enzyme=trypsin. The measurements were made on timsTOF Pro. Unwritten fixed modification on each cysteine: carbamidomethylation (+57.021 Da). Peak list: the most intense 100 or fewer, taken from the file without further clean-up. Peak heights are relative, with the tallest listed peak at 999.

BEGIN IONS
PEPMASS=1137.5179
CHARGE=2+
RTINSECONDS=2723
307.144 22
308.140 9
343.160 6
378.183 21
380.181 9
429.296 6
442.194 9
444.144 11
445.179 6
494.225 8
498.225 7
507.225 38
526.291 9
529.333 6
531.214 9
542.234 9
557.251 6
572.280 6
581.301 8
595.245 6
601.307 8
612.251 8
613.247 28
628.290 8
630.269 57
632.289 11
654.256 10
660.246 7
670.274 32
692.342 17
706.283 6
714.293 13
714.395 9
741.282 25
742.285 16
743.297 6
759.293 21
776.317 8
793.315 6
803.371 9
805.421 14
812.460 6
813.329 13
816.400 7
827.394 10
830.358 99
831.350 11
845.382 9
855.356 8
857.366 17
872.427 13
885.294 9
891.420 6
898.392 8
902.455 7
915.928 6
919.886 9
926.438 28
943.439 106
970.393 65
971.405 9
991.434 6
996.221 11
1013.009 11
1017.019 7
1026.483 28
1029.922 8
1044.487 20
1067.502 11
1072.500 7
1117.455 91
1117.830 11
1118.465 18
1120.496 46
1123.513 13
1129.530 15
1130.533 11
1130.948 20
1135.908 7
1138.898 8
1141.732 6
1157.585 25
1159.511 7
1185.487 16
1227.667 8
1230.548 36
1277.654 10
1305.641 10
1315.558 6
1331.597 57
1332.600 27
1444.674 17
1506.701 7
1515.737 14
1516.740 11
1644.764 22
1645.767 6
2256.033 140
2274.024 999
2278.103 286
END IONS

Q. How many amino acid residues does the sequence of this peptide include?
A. 20 amino acid residues.

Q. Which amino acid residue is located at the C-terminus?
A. K, lysine.

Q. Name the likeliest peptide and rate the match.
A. SEVENAEALTIFDNAYEACK
Assignment confidence: 0.99

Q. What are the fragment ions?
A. 307.144 y2 | 378.183 y3 | 507.225 y4 | 670.274 y5 | 855.356 y7 | 970.393 y8 | 1117.455 y9 | 1230.548 y10 | 1331.597 y11 | 1444.674 y12 | 1515.737 y13 | 1644.764 y14 | 630.269 b6 | 830.358 b8 | 943.439 b9 | 1044.487 b10 | 1157.585 b11 | 613.247 b6-NH3 | 813.329 b8-NH3 | 1026.483 b10-H2O | 2274.024 prec | 343.160 int VEN | 971.405 y8 isotope | 1118.465 y9 isotope | 1332.600 y11 isotope | 1516.740 y13 isotope | 1645.767 y14 isotope

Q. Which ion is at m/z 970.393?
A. The identity of the m/z 970.393 peak is y8: the last 8 residues (DNAYEACK), charge 1+.

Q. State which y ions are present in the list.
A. y2, y3, y4, y5, y7, y8, y9, y10, y11, y12, y13 and y14.

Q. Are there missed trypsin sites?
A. The peptide contains none.

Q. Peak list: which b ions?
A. b6, b8, b9, b10 and b11.